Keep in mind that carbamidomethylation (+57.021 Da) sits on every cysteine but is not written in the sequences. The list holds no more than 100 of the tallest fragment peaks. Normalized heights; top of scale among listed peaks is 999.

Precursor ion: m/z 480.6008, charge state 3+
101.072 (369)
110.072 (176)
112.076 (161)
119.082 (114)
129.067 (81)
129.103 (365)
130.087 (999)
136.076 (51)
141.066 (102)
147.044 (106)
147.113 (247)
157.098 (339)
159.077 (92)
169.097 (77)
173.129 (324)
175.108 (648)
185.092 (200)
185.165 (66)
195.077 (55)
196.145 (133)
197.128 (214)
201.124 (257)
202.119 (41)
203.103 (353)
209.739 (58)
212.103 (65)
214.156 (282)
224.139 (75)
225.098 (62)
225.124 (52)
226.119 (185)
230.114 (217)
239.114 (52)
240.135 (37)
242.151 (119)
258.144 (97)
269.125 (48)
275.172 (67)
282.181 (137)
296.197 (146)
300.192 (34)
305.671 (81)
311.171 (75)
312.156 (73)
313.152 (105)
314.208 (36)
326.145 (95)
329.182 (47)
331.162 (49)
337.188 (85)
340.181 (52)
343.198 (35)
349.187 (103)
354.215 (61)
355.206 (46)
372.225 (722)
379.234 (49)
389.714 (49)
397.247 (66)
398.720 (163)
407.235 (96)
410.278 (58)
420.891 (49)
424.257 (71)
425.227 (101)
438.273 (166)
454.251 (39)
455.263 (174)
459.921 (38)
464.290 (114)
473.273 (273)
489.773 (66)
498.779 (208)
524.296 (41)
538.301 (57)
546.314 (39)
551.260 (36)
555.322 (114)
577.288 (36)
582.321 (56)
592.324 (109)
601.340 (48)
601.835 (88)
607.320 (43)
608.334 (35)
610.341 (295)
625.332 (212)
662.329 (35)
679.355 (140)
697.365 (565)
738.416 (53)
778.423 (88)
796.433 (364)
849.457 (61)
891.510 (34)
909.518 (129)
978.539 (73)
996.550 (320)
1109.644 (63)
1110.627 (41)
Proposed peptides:
* TTQLSLVSHTPQK, 0.99
PTMs: none
Molecular formula: C62H106N18O21
Calculated monoisotopic mass: 1438.7780 Da
Matched intensity: 71%
Backbone bonds with an ion: 11 of 12
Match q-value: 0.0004
Protein match: Complement factor I (CFI, A0A384BZQ7)
Protein positions: 58-70
What each peak is: y1-NH3 (130.087); y3 (372.225); a2 (175.108); y6 (697.365); imm Q (101.072); y1-H2O (129.103); y7 (796.433); b2 (203.103); int(LS-CO) (173.129); y9 (996.550); int(QL-CO) (214.156); y4 (473.273); int(LS) (201.124); y1 (147.113); int(TQ) (230.114); y9(2+) (498.779); b2-H2O (185.092); int(PQ) (226.119); imm H (110.072); y8(2+) (455.263); y7(2+) (398.720); int(LSL-H2O) (296.197); y6-H2O (679.355); int(SLV-H2O) (282.181); y8 (909.518); int(QL) (242.151); y10(2+) (555.322); y5-H2O (592.324); b3-H2O (313.152); y6(2+) (349.187); y2-NH3 (258.144); int(SHT) (326.145); y7-H2O (778.423); y5(2+) (305.671); int(QLS-H2O) (311.171); y9-H2O (978.539); y2 (275.172); y9-H2O(2+) (489.773); int(TQ-H2O) (212.103); y10 (1109.644); int(SH) (225.098); y3-H2O (354.215); int(HT) (239.114); y6-H2O(2+) (340.181); b3 (331.162); y7-H2O(2+) (389.714); int(QLS) (329.182); int(TQ-CO) (202.119); y10-H2O(2+) (546.314); int(LSL) (314.208); int(TQL) (343.198); int(SLV) (300.192); y8-H2O (891.510)

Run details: Origin (species): Ursus arctos arctos. The sample: material: blood plasma (EDTA); extract: 50K MWCO filter permeate. Protease for the digest: trypsin. Measured on Q Exactive HF (HCD).